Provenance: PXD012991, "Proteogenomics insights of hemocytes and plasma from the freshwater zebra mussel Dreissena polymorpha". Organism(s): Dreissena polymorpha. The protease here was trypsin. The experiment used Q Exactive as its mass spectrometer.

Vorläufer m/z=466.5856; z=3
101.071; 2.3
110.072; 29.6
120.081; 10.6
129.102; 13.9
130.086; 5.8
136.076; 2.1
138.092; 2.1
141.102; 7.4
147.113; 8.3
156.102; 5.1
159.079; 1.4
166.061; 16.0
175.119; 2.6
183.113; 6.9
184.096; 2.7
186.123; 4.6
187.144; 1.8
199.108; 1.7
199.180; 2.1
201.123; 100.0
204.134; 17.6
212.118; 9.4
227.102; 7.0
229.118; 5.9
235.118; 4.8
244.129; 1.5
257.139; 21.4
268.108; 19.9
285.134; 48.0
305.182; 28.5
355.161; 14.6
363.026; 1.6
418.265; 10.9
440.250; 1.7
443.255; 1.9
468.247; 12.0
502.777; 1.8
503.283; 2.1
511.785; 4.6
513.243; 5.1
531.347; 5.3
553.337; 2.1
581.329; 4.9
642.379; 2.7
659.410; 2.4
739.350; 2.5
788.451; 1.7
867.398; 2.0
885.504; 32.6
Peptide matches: {"DLFHPEQLITGK": "99%"}
Mass error: -0.1 ppm
Matched intensity: 82%
Bonds covered: 10 of 11
Source protein: Tubulin alpha chain (DPMN_058801, A0A9D4C2S2)
Position in protein: 85-96
Fragment matches:
m/z 201.12: a2
m/z 285.13: int FH
m/z 885.50: y8
m/z 110.07: H immonium
m/z 305.18: y3
m/z 257.14: int FH-CO
m/z 204.13: y2
m/z 355.16: int PEQ
m/z 129.10: y1-H2O
m/z 468.25: int PEQL
m/z 418.27: y4
m/z 120.08: F immonium
m/z 147.11: y1
m/z 227.10: int PE
m/z 229.12: b2
m/z 130.09: y1-NH3
m/z 531.35: y5
m/z 513.24: b4
m/z 581.33: int PEQLI
m/z 235.12: int HP
m/z 186.12: y2-H2O
m/z 511.79: y9(2+)
m/z 642.38: y6-NH3
m/z 659.41: y6
m/z 101.07: Q immonium
m/z 503.28: y9-H2O(2+) isotope
m/z 867.40: b7
m/z 443.26: y8(2+)
m/z 502.78: y9-H2O(2+)
m/z 199.11: int PE-CO
m/z 788.45: y7